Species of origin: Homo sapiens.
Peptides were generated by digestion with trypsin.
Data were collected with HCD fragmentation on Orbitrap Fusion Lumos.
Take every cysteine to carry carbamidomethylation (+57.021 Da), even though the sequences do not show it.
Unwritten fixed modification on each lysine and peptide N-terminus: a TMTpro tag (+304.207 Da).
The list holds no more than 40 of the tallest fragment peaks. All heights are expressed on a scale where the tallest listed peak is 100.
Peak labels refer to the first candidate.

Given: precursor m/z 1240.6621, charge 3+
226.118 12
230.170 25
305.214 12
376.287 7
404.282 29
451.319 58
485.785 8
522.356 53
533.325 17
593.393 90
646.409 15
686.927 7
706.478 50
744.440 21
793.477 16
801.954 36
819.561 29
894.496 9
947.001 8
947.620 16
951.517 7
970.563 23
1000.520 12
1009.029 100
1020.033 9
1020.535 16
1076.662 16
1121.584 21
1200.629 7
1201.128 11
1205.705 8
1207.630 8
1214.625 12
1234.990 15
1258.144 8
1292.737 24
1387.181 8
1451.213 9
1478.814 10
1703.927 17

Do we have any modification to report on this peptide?
The answer is no.

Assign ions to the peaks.
451.319 = y1 +K, 522.356 = y2 +A, 593.393 = y3 +A, 706.478 = y4 +I, 819.561 = y5 +L, 947.620 = y6 +Q, 1076.662 = y7 +E, 1205.705 = y8 +E, 1292.737 = y9 +S, 1478.814 = y10 +W, 1703.927 = y12 +PQ, 404.282 = b1 +V, 533.325 = b2 +E, 646.409 = b3 +L, 793.477 = b4 +F, 686.927 = b6 2+ +FK, 744.440 = b7 2+ +D, 801.954 = b8 2+ +D, 894.496 = b10 2+ +AN, 951.517 = b11 2+ +N, 1009.029 = b12 2+ +D, 1121.584 = b14 2+ +PQ, 1214.625 = b15 2+ +W, 1258.144 = b16 2+ +S, 1387.181 = b18 2+ +EE, 1451.213 = b19 2+ +Q, 1000.520 = b12-NH3 2+, 376.287 = a1, 1234.990 = p-NH3 3+, 226.118 = internal PQ, 305.214 = intact tag

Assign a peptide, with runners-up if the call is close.
VELFFKDDANNDPQWSEEQLIAAK
Confidence: 99%

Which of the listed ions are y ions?
y1, y2, y3, y4, y5, y6, y7, y8, y9, y10 and y12.